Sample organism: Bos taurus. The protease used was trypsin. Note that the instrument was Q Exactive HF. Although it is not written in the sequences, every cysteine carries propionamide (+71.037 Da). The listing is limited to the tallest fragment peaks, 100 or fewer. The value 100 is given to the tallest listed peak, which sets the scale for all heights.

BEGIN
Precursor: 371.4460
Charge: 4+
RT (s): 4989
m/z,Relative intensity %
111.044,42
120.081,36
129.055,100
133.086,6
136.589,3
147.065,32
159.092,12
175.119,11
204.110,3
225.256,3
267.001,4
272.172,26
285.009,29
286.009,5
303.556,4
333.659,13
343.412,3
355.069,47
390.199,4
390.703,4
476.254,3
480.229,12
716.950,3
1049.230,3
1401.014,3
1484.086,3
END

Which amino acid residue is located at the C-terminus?
Arginine, written R.

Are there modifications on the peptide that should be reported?
No, none to report.

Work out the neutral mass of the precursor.
Multiplying (m/z − 1.00728) by 4 gives a neutral mass of 1481.755 Da.

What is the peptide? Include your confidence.
- RGEHWLLDGFPR, 99%

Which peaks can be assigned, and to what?
mz,ion
120.081,imm(F)
136.589,y2^2+
159.092,imm(W)
175.119,y1
272.172,y2
333.659,b5^2+
390.199,b6^2+
390.703,b6^2+ isotope
476.254,y4
480.229,b4

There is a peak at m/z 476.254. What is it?
The annotation at m/z 476.254 is y4, which stands for the last 4 residues (GFPR), charge 1+.

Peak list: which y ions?
y1, y2 and y4.